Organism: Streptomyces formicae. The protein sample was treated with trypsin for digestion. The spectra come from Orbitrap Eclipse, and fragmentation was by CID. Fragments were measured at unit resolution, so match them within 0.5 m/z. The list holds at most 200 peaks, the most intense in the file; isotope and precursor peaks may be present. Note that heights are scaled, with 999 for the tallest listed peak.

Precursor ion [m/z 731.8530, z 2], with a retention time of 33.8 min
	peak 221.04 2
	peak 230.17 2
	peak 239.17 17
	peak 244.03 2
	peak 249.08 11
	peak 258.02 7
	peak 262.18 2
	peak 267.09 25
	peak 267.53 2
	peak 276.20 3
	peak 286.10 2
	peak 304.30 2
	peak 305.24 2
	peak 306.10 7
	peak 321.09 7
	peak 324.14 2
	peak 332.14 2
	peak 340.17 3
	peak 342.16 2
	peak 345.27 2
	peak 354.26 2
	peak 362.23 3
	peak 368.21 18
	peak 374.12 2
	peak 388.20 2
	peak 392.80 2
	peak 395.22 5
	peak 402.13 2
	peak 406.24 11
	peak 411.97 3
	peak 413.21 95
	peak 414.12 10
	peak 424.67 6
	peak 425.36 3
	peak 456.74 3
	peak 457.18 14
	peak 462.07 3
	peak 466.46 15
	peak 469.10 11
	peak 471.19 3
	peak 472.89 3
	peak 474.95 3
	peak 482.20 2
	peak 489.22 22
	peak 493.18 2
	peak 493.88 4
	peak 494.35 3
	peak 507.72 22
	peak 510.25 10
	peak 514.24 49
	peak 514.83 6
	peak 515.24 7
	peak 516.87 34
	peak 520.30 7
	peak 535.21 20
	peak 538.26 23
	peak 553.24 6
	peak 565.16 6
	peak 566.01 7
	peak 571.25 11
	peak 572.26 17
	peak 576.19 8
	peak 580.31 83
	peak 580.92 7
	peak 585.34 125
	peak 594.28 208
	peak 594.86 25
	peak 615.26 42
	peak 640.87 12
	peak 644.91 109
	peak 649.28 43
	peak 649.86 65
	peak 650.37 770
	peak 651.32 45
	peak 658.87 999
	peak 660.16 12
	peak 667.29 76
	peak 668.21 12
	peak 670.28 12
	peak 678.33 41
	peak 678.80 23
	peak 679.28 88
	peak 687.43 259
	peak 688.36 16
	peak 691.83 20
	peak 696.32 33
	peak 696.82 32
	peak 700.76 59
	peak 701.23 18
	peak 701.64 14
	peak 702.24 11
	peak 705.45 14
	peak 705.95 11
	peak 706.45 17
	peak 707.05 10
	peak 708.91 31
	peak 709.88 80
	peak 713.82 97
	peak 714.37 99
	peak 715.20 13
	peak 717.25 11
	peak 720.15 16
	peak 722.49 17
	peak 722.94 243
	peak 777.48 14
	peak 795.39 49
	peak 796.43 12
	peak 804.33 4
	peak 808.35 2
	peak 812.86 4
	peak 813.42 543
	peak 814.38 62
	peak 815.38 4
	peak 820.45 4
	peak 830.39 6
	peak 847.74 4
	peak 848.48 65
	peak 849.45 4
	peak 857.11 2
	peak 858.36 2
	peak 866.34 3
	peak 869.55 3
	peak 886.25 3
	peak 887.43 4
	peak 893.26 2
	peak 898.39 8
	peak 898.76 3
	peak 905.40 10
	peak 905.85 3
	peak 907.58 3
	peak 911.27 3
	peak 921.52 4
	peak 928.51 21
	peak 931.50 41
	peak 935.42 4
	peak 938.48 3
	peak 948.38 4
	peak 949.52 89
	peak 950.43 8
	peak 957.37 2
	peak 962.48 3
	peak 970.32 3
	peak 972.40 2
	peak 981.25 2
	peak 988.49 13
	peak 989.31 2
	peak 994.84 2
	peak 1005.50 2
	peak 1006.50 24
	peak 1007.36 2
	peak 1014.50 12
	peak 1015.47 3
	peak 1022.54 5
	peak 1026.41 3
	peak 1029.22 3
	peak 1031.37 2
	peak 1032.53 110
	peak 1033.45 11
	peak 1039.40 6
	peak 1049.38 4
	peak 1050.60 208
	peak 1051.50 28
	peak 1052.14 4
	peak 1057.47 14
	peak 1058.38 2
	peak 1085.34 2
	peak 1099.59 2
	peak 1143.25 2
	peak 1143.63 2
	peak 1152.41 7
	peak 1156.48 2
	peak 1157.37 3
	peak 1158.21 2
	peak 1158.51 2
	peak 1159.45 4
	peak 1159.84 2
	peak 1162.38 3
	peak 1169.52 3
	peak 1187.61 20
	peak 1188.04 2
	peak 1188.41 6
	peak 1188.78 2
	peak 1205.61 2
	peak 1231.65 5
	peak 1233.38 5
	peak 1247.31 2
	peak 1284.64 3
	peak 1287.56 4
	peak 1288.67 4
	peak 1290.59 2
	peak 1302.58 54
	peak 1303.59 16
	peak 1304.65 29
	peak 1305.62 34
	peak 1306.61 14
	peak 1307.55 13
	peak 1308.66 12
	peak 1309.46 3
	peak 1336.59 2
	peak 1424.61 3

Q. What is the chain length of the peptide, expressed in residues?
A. It contains 11 residues.

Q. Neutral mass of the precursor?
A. In daltons, 1461.691, from (m/z − 1.00728) × 2.

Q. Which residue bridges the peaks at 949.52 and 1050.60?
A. The step is 101.08; threonine (T) has residue mass 101.05 and matches it.

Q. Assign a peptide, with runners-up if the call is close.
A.
1. (tmtpro)-TEDPTTTHEGA | 99%

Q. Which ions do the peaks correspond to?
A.
658.87 b9(2+)
650.37 b3
813.42 y8
687.43 b10(2+)
722.94 p-H2O(2+)
594.28 b8(2+)
1050.60 b7
585.34 b8-H2O(2+)
1032.53 b7-H2O
413.21 y4
949.52 b6
848.48 b5
814.38 y8+i
514.24 y5
795.39 y8-H2O
651.32 b3+i
615.26 y6
931.50 b6-H2O
1051.50 b7+i
928.51 y9
796.43 y8-H2O+i
1033.45 b7-H2O+i
414.12 y4+i
950.43 b6+i
849.45 b5+i

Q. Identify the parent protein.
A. histidine kinase (KY5_8075c, A0A291QNJ8), residues 457 to 467.

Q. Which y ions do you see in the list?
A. y4, y5, y6, y8 and y9.

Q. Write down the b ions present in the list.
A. b3, b5, b6, b7, b8, b9 and b10.

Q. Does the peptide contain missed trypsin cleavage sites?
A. There are none.